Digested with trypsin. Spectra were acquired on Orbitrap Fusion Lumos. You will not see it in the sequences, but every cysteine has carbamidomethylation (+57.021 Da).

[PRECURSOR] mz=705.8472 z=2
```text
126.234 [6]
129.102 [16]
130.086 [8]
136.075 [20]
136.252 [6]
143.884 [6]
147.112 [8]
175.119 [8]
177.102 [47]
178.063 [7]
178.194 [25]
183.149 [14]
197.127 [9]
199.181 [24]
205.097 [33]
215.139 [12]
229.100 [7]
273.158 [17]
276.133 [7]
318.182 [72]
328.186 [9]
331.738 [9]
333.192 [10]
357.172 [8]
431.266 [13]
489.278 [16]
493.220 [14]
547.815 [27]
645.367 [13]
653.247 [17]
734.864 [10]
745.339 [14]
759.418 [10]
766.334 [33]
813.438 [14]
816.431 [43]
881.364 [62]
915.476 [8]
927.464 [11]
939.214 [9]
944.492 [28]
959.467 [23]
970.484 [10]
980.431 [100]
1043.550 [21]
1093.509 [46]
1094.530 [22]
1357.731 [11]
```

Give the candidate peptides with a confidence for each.
GFLIVDLCCWK
Conf.: 99%
Runners-up: n/a

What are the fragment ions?
y(1)-H2O (129.10), y(1)-NH3 (130.09), y(1) (147.11), a(2) (177.10), b(2) (205.10), b(3) (318.18), internal IVD (328.19), y(2) (333.19), b(4) (431.27), y(3) (493.22), b(6) (645.37), y(4) (653.25), y(5) (766.33), y(6) (881.36), y(7) (980.43), y(8) (1093.51)

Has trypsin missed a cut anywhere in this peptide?
Missed cleavages: none.

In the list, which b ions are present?
b2, b3, b4 and b6.

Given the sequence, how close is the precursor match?
The theoretical m/z is 705.8491, which gives an error of -2.6 ppm.